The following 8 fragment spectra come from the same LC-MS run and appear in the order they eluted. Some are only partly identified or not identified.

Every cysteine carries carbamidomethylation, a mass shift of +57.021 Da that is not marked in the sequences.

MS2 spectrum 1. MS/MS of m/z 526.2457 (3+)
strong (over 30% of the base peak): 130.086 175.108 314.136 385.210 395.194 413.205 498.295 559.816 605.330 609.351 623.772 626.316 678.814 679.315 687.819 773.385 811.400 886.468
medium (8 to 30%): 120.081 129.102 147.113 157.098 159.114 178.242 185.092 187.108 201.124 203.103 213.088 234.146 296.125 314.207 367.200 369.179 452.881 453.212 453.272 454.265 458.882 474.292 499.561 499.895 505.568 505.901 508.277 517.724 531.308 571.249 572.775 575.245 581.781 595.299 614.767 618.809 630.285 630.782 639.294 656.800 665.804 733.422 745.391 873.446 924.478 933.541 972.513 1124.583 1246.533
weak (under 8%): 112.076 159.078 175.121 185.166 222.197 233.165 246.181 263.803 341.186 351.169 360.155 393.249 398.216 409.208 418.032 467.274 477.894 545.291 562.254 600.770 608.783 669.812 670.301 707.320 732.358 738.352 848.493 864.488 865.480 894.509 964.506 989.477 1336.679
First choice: TTPDTVIPFGFESK with a calcium ion in place of two protons (+37.947 Da) (unlocalised) [0.90]
Organism: Caenorhabditis elegans
Interpreted peaks:
120.081 → imm F
129.102 → y1-H2O
130.086 → y1-NH3
147.113 → y1
175.108 → a2
185.092 → b2-H2O
203.103 → b2
234.146 → y2
314.207 → int(TVI)
458.882 → y12^3+
630.285 → y11-H2O^2+
630.782 → y11-NH3^2+
639.294 → y11^2+
678.814 → y12-H2O^2+
679.315 → y12-NH3^2+
687.819 → y12^2+
738.352 → y13^2+
811.400 → y7
924.478 → y8
1124.583 → y10

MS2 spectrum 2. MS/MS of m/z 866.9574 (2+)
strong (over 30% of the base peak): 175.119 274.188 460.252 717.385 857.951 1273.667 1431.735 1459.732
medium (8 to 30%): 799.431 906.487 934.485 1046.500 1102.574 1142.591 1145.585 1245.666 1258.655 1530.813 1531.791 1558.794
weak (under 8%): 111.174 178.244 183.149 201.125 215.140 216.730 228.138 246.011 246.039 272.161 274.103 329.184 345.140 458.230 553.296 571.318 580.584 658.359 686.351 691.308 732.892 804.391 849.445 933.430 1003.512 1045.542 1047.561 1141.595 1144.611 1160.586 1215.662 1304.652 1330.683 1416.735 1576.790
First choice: LGESAIVIELPEGEVR with a sodium ion in place of a proton (+21.982 Da) (unlocalised) [0.90]
Organism: Caenorhabditis elegans
Interpreted peaks:
175.119 → y1
272.161 → a3
274.103 → int(GES)
274.188 → y2
345.140 → int(GESA)
458.230 → b5
460.252 → y4
553.296 → b6-H2O
686.351 → y6
717.385 → y13^2+
799.431 → y7
857.951 → parent-H2O^2+
906.487 → a9
933.430 → y8-NH3
934.485 → b9
1047.561 → b10
1145.585 → y10-NH3
1245.666 → a12
1258.655 → y11-NH3
1273.667 → b12
1330.683 → b13
1416.735 → y13-NH3
1431.735 → a14
1459.732 → b14
1530.813 → a15
1558.794 → b15

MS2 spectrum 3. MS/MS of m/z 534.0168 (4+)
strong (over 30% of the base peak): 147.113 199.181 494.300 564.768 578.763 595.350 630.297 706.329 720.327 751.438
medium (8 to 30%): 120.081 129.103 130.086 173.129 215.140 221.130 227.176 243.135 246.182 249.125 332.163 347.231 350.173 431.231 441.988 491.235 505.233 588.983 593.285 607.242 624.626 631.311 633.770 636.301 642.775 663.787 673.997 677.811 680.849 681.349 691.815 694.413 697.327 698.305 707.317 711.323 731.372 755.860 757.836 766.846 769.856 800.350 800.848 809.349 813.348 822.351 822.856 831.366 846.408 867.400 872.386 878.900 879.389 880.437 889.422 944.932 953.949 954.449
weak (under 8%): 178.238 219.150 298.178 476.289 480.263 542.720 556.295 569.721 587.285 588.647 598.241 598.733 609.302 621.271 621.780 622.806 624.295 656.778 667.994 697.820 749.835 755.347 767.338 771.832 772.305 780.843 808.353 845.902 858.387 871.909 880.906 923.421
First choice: LIESNDTVVFPEGVTFTVK plus a calcium ion in place of two protons (+37.947 Da), site not determined [0.90]
Organism: Caenorhabditis elegans
Interpreted peaks:
120.081 → imm F
129.103 → y1-H2O
130.086 → y1-NH3
147.113 → y1
199.181 → a2
227.176 → b2
246.182 → y2
298.178 → y5^2+
332.163 → int(TFT-H2O)
347.231 → y3
350.173 → int(TFT)
476.289 → y4-H2O
494.300 → y4
595.350 → y5
622.806 → y11-NH3^2+
631.311 → y11^2+
680.849 → y12^2+
681.349 → y12^2+ isotope
694.413 → y6
731.372 → y13^2+
751.438 → y7
845.902 → y15^2+
846.408 → y15^2+ isotope
880.906 → y16-NH3^2+
889.422 → y16^2+
944.932 → y17-H2O^2+
953.949 → y17^2+
954.449 → y17^2+ isotope

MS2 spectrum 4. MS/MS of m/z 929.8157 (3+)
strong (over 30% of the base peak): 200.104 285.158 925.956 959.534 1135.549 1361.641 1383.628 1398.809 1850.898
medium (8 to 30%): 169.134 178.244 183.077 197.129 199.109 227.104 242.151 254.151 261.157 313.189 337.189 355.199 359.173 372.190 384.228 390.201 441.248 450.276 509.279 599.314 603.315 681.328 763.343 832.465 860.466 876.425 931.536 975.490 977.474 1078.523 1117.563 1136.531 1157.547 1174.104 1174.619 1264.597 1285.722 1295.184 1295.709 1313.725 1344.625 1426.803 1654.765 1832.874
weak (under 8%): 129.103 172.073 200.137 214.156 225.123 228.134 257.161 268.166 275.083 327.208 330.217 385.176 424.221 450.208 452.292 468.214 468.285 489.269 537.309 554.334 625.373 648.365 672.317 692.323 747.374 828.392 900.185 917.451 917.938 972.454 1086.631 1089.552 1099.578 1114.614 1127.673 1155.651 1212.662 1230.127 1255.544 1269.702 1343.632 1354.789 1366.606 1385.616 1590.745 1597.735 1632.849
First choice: no reliable match

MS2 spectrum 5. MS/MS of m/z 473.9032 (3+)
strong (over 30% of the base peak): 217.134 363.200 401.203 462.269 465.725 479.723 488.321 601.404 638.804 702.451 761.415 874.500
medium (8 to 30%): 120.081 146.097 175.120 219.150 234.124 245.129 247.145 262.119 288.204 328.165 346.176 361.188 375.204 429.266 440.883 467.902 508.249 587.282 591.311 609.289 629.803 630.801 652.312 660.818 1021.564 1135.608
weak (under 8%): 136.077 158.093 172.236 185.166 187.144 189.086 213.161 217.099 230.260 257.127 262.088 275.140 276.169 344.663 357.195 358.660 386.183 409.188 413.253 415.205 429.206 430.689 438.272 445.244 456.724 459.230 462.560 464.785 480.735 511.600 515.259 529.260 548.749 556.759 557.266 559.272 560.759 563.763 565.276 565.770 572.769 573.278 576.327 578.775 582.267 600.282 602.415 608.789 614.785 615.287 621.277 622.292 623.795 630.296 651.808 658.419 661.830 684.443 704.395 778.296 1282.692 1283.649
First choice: no peptide assigned

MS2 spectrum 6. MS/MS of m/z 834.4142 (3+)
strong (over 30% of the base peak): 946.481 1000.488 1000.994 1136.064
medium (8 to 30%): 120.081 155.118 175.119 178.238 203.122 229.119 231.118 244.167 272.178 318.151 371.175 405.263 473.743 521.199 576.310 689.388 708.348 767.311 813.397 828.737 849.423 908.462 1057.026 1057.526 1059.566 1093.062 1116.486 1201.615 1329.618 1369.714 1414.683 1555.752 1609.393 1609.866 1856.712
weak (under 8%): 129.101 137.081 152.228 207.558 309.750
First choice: VMSALGEYLNVNILPCIGGTSVR plus a potassium ion in place of a proton (+37.956 Da), site not determined [0.90]
Organism: Caenorhabditis elegans
Interpreted peaks:
175.119 → y1
203.122 → a2
231.118 → b2
318.151 → b3
371.175 → b4-H2O
473.743 → y9^2+
576.310 → y6
689.388 → y7
828.737 → parent-NH3^3+
849.423 → y8
946.481 → y9
1000.488 → y18^2+
1000.994 → y18^2+ isotope
1057.026 → y19^2+
1057.526 → y19^2+ isotope
1059.566 → y10
1116.486 → b10
1136.064 → y21^2+
1555.752 → b14

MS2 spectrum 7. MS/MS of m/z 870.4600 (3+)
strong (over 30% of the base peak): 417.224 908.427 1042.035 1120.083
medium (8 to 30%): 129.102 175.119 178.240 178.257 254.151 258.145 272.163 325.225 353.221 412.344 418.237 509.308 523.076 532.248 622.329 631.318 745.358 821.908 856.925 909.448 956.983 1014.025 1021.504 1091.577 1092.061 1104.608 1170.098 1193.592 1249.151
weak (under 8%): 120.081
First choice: not identified

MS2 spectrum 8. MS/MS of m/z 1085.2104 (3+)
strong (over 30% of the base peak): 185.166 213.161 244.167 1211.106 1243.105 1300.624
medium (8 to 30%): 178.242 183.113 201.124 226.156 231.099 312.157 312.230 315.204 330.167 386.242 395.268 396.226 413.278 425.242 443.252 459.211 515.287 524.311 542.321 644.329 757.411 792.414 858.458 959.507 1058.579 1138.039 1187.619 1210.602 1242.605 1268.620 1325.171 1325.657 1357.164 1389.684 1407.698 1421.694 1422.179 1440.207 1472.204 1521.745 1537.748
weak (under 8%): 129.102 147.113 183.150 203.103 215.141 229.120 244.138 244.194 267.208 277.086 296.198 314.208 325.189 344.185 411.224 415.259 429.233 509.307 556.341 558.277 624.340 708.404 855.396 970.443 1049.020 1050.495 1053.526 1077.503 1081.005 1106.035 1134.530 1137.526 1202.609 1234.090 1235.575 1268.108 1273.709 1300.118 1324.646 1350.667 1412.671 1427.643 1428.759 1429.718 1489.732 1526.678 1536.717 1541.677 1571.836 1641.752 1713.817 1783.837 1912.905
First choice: none found

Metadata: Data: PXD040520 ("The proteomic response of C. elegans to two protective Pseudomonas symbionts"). Species sampled: Caenorhabditis elegans. The study asks how two protective Pseudomonas isolates from the natural C. elegans microbiota change the host proteome. Wild-type worms were raised on peptone-free medium plates with lawns of P. lurida MYb11, P. fluorescens MYb115 or the control E. coli OP50, and were harvested as young adults, with four biological replicates per diet. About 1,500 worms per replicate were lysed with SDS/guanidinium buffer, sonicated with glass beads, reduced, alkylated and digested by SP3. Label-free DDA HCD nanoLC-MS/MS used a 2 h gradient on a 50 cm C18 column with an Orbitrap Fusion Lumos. Digestion protease: trypsin. Measured on Orbitrap Fusion Lumos (HCD).